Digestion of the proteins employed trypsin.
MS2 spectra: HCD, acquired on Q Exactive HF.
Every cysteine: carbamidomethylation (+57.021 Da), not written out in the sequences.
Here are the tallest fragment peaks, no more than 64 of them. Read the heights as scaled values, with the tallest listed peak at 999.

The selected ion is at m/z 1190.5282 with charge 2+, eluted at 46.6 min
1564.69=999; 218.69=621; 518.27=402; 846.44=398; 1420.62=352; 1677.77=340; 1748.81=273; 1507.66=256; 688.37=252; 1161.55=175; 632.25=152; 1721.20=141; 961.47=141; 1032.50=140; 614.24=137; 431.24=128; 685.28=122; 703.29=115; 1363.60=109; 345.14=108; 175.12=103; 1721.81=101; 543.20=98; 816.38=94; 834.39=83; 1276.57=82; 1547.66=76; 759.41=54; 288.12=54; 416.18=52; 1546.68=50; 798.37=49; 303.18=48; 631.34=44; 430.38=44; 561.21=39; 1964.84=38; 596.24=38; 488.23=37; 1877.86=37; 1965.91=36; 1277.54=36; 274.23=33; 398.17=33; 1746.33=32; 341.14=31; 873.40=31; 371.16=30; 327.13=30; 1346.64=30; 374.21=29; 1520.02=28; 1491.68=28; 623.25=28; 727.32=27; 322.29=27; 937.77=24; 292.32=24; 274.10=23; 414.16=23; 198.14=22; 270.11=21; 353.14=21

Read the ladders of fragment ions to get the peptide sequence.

The precursor at m/z 1190.5282, charge 2+, has a neutral mass of 2379.042 Da.

The y series is read from the C-terminus and starts from water plus a proton (19.018):
y1 175.12: +156.10 = R
y2 303.18: +128.06 = Q
y3 374.21: +71.03 = A
y4 431.24: +57.03 = G
y5 518.27: +87.03 = S
y6 631.34: +113.07 = L/I
y7 688.37: +57.03 = G
y8 759.41: +71.04 = A
y9 846.44: +87.03 = S
y10 961.47: +115.03 = D
y11 1032.50: +71.03 = A
y12 1161.55: +129.05 = E
y13 1276.57: +115.02 = D
y14 1363.60: +87.03 = S
y15 1420.62: +57.02 = G
y16 1507.66: +87.04 = S
y17 1564.69: +57.03 = G
y18 1677.77: +113.08 = L/I
y19 1748.81: +71.04 = A
y20 1877.86: +129.05 = E
Final y -> MH+: 502.19 = a stretch of undetermined residues

b series from the N-terminal end, starting value H+ (1.007):
b? 345.14: +344.13 = a stretch of undetermined residues
b? 416.18: +71.04 = A
b? 632.25: +216.07 = a gap (could be D + T, or E + S, in either order)
b? 703.29: +71.04 = A
b? 816.38: +113.09 = L/I
b? 873.40: +57.02 = G

The complement of y 1877.86 lies 87.02 from b 416.18: S

These steps get as far as [344.13 Da]ASEALGSGSDEADSAGLSGAQR, leaving the gaps open. Any L could be I.

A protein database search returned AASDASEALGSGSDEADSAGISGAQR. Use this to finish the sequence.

344.13: AASD, 344.133 by calculation
Whole peptide: calculated 2379.042 Da, measured 2379.042.

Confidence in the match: 99%
Annotation: 175.12 is y1, 303.18 is y2, 374.21 is y3, 431.24 is y4, 518.27 is y5, 631.34 is y6, 688.37 is y7, 759.41 is y8, 846.44 is y9, 961.47 is y10, 1032.50 is y11, 1161.55 is y12, 1276.57 is y13, 1363.60 is y14, 1420.62 is y15, 1507.66 is y16, 1564.69 is y17, 1677.77 is y18, 1748.81 is y19, 1877.86 is y20, 345.14 is b4, 416.18 is b5, 632.25 is b7, 703.29 is b8, 816.38 is b9, 873.40 is b10, 1546.68 is y17-H2O, 1547.66 is y17-NH3, 327.13 is b4-H2O, 398.17 is b5-H2O, 614.24 is b7-H2O, 685.28 is b8-H2O, 798.37 is b9-H2O, 270.11 is internal-ASE-H2O, 274.10 is internal-ASD, 288.12 is internal-ASE